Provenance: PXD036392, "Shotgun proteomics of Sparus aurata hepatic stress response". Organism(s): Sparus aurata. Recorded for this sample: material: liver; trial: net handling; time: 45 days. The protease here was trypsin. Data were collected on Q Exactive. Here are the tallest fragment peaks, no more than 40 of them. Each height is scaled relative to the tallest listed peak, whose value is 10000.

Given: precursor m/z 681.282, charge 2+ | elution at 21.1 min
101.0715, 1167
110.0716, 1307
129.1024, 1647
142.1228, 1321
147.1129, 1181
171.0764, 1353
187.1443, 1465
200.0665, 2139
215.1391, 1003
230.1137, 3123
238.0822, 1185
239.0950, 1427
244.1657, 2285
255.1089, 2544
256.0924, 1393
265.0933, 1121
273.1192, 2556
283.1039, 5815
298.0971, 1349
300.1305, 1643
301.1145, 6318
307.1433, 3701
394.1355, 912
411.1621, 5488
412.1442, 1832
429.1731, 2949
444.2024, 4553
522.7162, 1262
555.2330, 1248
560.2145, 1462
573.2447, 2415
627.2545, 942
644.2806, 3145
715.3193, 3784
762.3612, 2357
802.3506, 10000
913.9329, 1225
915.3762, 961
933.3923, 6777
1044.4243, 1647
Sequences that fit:
1. (+27.99)-GNTQMSAAEHC(+57.02)K, probability 0.90
Mods: formylation on the N-terminus and carbamidomethylation on C11
Chemical formula: C52H84N18O21S2
Theoretical neutral mass: 1360.5500 Da
Matched intensity: 79%
Bond coverage: 10 of 11
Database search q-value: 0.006
Annotation:
101.0715, 1167 imm Q
110.0716, 1307 imm H
129.1024, 1647 y1-18
142.1228, 1321 ?
147.1129, 1181 y1
171.0764, 1353 ?
187.1443, 1465 ?
200.0665, 2139 b2
215.1391, 1003 ?
230.1137, 3123 TQ internal
238.0822, 1185 ?
239.0950, 1427 ?
244.1657, 2285 ?
255.1089, 2544 ?
256.0924, 1393 ?
265.0933, 1121 ?
273.1192, 2556 a3
283.1039, 5815 b3-18
298.0971, 1349 HC(+57.02) internal
300.1305, 1643 ?
301.1145, 6318 b3
307.1433, 3701 y2
394.1355, 912 ?
411.1621, 5488 b4-18
412.1442, 1832 b4-17
429.1731, 2949 b4
444.2024, 4553 y3
522.7162, 1262 y9-17(2+)
555.2330, 1248 y4-18
560.2145, 1462 b5
573.2447, 2415 y4
627.2545, 942 y5-17
644.2806, 3145 y5
715.3193, 3784 y6
762.3612, 2357 ?
802.3506, 10000 y7
913.9329, 1225 ?
915.3762, 961 y8-18
933.3923, 6777 y8
1044.4243, 1647 y9-17